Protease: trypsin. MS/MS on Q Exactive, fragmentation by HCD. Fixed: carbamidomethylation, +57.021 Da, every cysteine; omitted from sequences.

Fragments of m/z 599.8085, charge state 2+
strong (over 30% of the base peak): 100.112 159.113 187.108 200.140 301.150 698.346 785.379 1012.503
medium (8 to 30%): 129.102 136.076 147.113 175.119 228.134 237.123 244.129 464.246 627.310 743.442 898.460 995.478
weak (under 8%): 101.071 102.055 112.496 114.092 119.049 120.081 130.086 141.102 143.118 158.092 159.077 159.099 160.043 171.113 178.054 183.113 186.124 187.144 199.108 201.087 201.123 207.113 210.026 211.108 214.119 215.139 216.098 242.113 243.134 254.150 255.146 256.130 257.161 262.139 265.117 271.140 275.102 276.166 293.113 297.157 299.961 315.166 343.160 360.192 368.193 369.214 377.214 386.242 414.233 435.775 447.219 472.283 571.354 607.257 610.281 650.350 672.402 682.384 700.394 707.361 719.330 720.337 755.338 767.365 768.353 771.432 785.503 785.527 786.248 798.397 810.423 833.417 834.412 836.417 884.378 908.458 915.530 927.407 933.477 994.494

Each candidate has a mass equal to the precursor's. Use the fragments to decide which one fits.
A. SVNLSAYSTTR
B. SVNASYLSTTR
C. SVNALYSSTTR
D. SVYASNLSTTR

Option A.

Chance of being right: 0.99
Annotated peaks: 136.076: imm(Y), 158.092: y1-NH3, 159.077: internal-SA, 159.113: a2, 175.119: y1, 183.113: internal-LS-H2O, 186.124: internal-VN-CO, 187.108: b2, 200.140: internal-NL-CO, 201.123: internal-LS, 214.119: internal-VN, 228.134: internal-NL, 276.166: y2, 297.157: internal-NLS-H2O, 301.150: b3, 315.166: internal-NLS, 360.192: y3-NH3, 377.214: y3, 386.242: a4, 414.233: b4, 447.219: y4-NH3, 464.246: y4, 610.281: y5-NH3, 627.310: y5, 698.346: y6, 767.365: y7-H2O, 768.353: y7-NH3, 785.379: y7, 898.460: y8, 994.494: y9-H2O, 995.478: y9-NH3, 1012.503: y9